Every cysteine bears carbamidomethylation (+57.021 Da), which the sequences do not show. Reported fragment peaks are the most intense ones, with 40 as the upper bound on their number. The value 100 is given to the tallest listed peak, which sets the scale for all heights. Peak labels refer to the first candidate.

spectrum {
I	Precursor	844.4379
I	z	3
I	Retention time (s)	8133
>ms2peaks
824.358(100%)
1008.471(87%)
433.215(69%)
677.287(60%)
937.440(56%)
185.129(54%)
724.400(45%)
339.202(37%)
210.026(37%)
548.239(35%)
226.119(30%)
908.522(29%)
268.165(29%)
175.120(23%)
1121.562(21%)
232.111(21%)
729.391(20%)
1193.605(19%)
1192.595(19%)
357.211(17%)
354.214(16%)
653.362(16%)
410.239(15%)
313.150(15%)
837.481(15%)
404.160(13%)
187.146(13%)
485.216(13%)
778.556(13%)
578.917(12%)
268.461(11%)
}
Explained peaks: 175.12: y1 +R | 433.22: y4 +GNS | 548.24: y5 +D | 677.29: y6 +E | 824.36: y7 +F | 937.44: y8 +I | 1008.47: y9 +A | 1121.56: y10 +I | 1192.60: y11 +A | 185.13: b2 +AL | 357.21: b4 +TA | 268.17: b3-H2O | 339.20: b4-H2O | 410.24: b5-H2O | 226.12: internal PGA | 354.21: internal PGAK | 404.16: internal TAAC | 1193.61: y11 isotope
Sequences that fit:
* ALTAACVPGAKLADAIAIFEDGNSR 0.90
PTMs: only the fixed ones | Chemical formula: C109H179N31O36S | Theoretical neutral mass: 2530.2850 Da | Error: +2.7 ppm | Explained intensity: 73% | Cleavages seen: 11 of 24 | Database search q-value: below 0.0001 | Protein: Uncharacterized protein (LtaPh_1507700, A0A640KDV4) | Residues: 235-259 | Species: Leishmania tarentolae | Residues the ladder does not order: A1-L2, T3-A4, A5-D14, G22-S24

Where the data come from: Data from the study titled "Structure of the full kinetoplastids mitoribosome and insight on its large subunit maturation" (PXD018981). The study covers Leishmania tarentolae and Trypanosoma cruzi cruzi. Digestion was done with trypsin. Instrument used: Q Exactive. Fragmentation used: HCD.